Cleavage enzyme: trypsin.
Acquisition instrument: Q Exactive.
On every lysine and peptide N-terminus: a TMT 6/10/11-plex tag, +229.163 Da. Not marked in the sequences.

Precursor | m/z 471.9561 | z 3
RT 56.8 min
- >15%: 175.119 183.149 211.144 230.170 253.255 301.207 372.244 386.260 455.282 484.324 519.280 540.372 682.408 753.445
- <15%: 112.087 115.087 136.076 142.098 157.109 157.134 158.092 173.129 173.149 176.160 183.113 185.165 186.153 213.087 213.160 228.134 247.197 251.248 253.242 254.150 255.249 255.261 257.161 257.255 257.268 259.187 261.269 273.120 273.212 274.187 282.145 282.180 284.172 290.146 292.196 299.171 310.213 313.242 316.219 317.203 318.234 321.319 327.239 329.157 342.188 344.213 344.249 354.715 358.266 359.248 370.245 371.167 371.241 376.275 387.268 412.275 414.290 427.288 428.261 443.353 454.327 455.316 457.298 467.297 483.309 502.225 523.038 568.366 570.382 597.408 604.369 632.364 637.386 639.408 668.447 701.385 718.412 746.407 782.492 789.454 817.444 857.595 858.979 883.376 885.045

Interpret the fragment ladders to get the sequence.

The 3+ precursor ion, m/z 471.9561, has neutral mass 1412.846 Da.

y series, read from the C-terminus, starting from water plus a proton (19.018):
y1 175.119: +156.101 = R
y2 274.187: +99.068 = V
y3 387.268: +113.081 = L/I
y4 484.324: +97.056 = P
y5 597.408: +113.084 = L/I
y6 668.447: +71.039 = A
y7 782.492: +114.045 = N
Between the last y ion and the whole peptide (MH+): 631.36 = a stretch that the mass alone does not identify

Take a proton (1.007) as the start and read the b series from the N-terminus:
b1 301.207: +300.200 = A with the terminal +229.16
b2 372.244: +71.037 = A
b3 519.280: +147.036 = M(+15.99)
b4 632.364: +113.084 = L/I
b5 746.407: +114.043 = N
b6 817.444: +71.037 = A

Answer: the peptide is AAM(ox)LNALPIVR, with calculated mass 1412.838 Da. Caveat: nothing in these steps tells L from I.

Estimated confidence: near certain, 99%
Identified fragments: 175.119 y1+, 274.187 y2+, 387.268 y3+, 484.324 y4+, 597.408 y5+, 668.447 y6+, 782.492 y7+, 301.207 b1+, 372.244 b2+, 519.280 b3+, 632.364 b4+, 746.407 b5+, 817.444 b6+, 157.109 y1-H2O+, 158.092 y1-NH3+, 257.161 y2-NH3+, 370.245 y3-NH3+, 467.297 y4-NH3+, 455.282 b3-CH4SO+, 568.366 b4-CH4SO+, 682.408 b5-CH4SO+, 753.445 b6-CH4SO+, 273.212 a1+, 344.249 a2+, 604.369 a4+, 718.412 a5+, 789.454 a6+, 183.149 LP-CO internal, 185.165 IV-CO internal, 211.144 LP internal, 213.160 IV internal, 228.134 LN internal, 282.180 ALP internal, 299.171 LNA internal, 310.213 PIV internal, 112.087 imm(R-NH3), 230.170 tag ion